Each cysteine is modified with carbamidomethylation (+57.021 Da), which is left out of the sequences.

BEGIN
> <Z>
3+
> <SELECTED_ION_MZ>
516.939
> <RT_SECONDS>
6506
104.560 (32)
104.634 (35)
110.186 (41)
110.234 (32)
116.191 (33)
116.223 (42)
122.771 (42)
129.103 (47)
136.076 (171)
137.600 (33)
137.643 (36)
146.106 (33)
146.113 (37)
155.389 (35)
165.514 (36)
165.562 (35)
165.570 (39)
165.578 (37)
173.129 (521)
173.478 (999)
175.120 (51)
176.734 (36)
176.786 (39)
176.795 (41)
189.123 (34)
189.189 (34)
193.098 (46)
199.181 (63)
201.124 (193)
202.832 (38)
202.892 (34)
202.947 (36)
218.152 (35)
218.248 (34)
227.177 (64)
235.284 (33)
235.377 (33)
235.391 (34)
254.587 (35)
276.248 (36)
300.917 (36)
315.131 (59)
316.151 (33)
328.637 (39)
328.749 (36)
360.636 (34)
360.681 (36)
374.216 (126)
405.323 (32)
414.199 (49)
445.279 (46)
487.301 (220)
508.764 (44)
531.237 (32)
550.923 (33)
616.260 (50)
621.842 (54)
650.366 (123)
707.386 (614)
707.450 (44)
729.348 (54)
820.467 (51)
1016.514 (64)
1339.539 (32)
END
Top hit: N[Deamidated]GAAVSDLLGYLAQR
Match confidence: high, 95%
Modified residues: deamidation on N1 | Bond coverage: 9 of 14
Peak assignments:
m/z 136.076: Imm-Y
m/z 175.120: y1
m/z 315.131: b4
m/z 316.151: SDL internal
m/z 374.216: y3
m/z 414.199: b5
m/z 487.301: y4
m/z 616.260: b7
m/z 650.366: y5
m/z 707.386: y6
m/z 729.348: b8
m/z 820.467: y7

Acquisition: The sample originates from Nitratidesulfovibrio vulgaris str. Hildenborough. Sample details: strain: Hildenborough DSM 644; material: whole cell pellet; treatment: no sulfamethoxazole; dose: 0 µM; medium: hydrogen, acetate, sulfate; time: day 31, late stationary phase; extract: tryptic digest of crude extract. The sample was digested using trypsin. Run on Orbitrap Fusion, fragmented with HCD.